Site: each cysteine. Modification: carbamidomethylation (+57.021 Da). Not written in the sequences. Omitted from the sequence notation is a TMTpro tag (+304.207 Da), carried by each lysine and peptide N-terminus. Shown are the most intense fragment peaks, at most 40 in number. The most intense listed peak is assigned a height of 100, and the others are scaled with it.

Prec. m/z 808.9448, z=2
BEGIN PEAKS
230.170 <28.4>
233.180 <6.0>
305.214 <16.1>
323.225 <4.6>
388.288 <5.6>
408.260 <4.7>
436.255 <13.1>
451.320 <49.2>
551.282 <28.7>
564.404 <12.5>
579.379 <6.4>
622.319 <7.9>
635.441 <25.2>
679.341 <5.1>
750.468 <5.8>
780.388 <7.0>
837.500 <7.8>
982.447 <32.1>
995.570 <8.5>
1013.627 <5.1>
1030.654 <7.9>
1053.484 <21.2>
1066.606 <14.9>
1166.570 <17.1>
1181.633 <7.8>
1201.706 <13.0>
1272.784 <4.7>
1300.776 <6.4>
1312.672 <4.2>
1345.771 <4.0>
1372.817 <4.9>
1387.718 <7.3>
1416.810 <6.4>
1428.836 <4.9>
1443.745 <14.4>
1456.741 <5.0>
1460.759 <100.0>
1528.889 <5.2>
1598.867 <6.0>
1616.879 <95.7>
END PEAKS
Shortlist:
1. MDAGTSDAIK (confidence 0.99)
Modifications: only the fixed ones
Calculated mass: 1615.8737 Da
Protein's organism: Python bivittatus
Observed mass: 1615.875 Da
Order not fixed by the main ion series: none
Peak identities:
305.214  cleaved tag
408.260  a1
436.255  b1
451.320  y1
551.282  b2
564.404  y2
622.319  b3
635.441  y3
679.341  b4
750.468  y4
780.388  b5
837.500  y5
982.447  b7
995.570  y7
1053.484  b8
1066.606  y8
1166.570  b9
1181.633  y9
1616.879  parent

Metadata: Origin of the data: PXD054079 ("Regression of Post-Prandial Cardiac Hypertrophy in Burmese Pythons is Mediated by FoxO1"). The sample was taken from Python bivittatus. Conditions of this sample: material: heart ventricle tissue; mixed: pooled feeding timepoints (TMT multiplex). The digestion used trypsin. Source instrument: Q Exactive HF-X. Charge deconvolution was applied to those fragments whose charge was readable.